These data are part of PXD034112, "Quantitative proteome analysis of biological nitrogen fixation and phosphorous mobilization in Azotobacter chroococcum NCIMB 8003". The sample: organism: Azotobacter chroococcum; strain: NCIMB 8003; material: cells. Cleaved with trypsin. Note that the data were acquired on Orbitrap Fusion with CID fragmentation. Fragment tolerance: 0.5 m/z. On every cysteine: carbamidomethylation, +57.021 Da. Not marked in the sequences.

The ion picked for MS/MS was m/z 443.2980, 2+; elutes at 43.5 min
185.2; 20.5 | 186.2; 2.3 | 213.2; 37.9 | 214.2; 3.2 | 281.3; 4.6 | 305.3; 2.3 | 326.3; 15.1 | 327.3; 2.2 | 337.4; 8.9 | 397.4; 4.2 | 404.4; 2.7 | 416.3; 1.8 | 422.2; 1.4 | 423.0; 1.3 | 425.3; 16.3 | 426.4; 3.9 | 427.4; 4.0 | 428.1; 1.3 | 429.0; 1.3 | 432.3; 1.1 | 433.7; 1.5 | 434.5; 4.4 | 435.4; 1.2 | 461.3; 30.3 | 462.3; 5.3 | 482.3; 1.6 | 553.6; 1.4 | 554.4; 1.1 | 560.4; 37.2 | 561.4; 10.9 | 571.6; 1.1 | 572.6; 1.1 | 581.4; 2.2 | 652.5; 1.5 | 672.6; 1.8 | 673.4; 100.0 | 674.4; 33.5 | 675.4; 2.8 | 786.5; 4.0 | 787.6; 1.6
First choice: VLIVGVASK - 99%
Elemental formula: C41H76N10O11; Theoretical neutral mass: 884.5695 Da; Explained intensity: 90%; Backbone bonds with an ion: 7 of 8; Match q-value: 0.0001; Measured neutral mass: 884.581 Da; Order not fixed by the main ion series: S8-K9
Peak labels: 185.2 is a2, 213.2 is b2, 305.3 is y3, 326.3 is b3, 337.4 is y7++, 397.4 is a4, 404.4 is y4, 425.3 is b4, 426.4 is b4 iso1, 434.5 is precursor-H2O++, 461.3 is y5, 462.3 is y5 iso1, 482.3 is b5, 560.4 is y6, 561.4 is y6 iso1, 581.4 is b6, 652.5 is b7, 673.4 is y7, 674.4 is y7 iso1, 786.5 is y8, 787.6 is y8 iso1